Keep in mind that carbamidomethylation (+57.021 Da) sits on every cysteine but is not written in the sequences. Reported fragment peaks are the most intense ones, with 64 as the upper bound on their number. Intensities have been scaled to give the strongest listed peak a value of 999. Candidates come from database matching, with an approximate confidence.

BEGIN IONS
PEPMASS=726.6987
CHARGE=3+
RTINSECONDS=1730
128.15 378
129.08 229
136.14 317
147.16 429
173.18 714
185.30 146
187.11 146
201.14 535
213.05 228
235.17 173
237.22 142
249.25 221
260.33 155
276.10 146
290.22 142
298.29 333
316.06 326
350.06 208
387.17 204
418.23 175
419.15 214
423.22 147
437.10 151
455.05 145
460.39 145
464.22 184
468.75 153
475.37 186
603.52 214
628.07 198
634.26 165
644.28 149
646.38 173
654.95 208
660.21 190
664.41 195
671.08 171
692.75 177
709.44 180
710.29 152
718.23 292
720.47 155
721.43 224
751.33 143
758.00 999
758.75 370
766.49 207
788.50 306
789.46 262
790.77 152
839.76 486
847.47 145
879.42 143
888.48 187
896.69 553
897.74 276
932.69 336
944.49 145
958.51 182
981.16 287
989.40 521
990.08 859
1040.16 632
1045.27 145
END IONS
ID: VTDANYGELQEHKAQAYLK (prob. 99%)
Mods: none
Chemical formula: C96H148N26O32
Calculated monoisotopic mass: 2177.0753 Da
Intensity explained: 41%
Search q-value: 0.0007
Observed mass: 2177.074 Da
Labelled peaks: imm. Y 136.14; y1 147.16; a2 173.18; b2 201.14; y2 260.33; b3 316.06; b4 387.17; y3 423.22; b6-H2O 646.38; y17+++ 660.21; b6 664.41; b7 721.43; y13++ 758.00; y14++ 839.76; y15++ 896.69; y8 958.51; y17++ 989.40; y18++ 1040.16

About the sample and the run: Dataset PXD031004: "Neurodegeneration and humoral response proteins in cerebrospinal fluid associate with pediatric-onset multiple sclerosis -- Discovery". The biological source of the sample is Homo sapiens. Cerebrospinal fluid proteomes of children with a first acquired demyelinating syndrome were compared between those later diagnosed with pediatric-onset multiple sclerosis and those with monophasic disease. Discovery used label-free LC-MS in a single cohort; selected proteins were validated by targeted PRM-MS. Recorded for this sample: material: cerebrospinal fluid; time: first demyelinating attack. enzyme=trypsin. Spectra from Orbitrap Fusion. Low-resolution MS/MS; allow 0.5 m/z on fragment masses.